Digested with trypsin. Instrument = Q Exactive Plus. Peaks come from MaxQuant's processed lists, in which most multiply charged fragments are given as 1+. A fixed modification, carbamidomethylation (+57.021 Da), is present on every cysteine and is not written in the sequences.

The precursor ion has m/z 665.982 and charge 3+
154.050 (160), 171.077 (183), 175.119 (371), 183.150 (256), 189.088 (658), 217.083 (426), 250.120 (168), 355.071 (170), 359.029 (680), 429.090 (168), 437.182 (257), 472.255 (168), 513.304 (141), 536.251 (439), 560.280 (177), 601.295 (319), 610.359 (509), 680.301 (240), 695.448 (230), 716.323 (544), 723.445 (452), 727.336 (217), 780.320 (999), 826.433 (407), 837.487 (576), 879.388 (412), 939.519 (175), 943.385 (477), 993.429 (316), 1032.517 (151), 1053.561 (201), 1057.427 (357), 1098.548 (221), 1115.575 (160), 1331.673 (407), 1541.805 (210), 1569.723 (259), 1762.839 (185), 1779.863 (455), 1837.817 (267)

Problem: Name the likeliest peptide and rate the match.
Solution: SEPIKGDVLNYDEVM[+15.9949]DR - high, 99%

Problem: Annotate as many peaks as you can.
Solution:
y1 175.119
y3 437.182
y4 536.251
y6 780.320
y7 943.385
y8 1057.427
y13 1569.723
y15 1779.863
b2 217.083
b8 826.433
b9 939.519
b10 1053.561
y4-CH4SO 472.255
y5-CH4SO 601.295
y6-CH4SO 716.323
y7-CH4SO 879.388
y8-CH4SO 993.429
y15-NH3 1762.839
a2 189.088
int PIKGDV 610.359

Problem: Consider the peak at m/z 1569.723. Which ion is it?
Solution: The annotation at m/z 1569.723 is y13, which stands for the last 13 residues (KGDVLNYDEVMDR), charge 1+.

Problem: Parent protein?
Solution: Formate acetyltransferase (pflB_2, A0A377M423), residues 227 to 243; the same sequence is also encoded elsewhere (other genes: 1).

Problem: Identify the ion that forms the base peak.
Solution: m/z 780.320 = y6; the last 6 residues (DEVMDR), charge 1+.

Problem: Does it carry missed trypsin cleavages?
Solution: Missed cleavages: 1; C-terminal to K5.